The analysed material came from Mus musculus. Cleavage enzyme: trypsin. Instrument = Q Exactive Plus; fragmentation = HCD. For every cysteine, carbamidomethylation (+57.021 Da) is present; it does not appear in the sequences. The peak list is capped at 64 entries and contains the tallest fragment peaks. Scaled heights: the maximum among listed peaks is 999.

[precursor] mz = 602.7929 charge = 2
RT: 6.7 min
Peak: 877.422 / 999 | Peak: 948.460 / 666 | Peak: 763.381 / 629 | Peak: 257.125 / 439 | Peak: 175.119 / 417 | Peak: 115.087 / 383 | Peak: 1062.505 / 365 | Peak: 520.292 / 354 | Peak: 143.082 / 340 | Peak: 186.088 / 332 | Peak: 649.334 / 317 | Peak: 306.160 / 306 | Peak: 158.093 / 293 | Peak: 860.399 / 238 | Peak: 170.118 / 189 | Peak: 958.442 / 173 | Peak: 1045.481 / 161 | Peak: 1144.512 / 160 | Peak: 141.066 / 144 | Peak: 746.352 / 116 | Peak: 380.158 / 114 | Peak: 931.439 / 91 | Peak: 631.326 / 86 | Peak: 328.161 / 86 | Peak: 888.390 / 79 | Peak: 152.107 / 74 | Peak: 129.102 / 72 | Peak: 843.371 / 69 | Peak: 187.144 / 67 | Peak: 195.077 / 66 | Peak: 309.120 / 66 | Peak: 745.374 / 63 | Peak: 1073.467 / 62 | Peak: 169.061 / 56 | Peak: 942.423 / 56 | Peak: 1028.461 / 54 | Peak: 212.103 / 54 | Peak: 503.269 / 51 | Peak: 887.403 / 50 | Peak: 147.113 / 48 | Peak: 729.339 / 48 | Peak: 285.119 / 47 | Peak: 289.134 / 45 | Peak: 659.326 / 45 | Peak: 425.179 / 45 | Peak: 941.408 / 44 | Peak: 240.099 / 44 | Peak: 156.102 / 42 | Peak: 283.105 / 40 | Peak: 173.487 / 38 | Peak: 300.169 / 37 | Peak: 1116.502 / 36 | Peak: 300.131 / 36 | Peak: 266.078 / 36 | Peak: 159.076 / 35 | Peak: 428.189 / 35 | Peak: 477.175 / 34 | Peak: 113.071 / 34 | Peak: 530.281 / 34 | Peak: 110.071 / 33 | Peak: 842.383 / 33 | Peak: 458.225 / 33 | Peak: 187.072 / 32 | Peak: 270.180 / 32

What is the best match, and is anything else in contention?
AANANNEK(+86.04)MR
Probability correct: 0.90

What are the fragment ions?
y6 877.422; y7 948.460; y5 763.381; b3 257.125; y1 175.119; a2 115.087; y8 1062.505; y3 520.292; b2 143.082; internal AN 186.088; y4 649.334; y2 306.160; y1-NH3 158.093; y6-NH3 860.399; y8-NH3 1045.481; y5-NH3 746.352; y7-NH3 931.439; y4-H2O 631.326; b4 328.161; y5-H2O 745.374; y3-NH3 503.269; y2-NH3 289.134; b5-NH3 425.179; b3-NH3 240.099; a4 300.169; internal NAN 300.131; internal NEK(+86.04) 458.225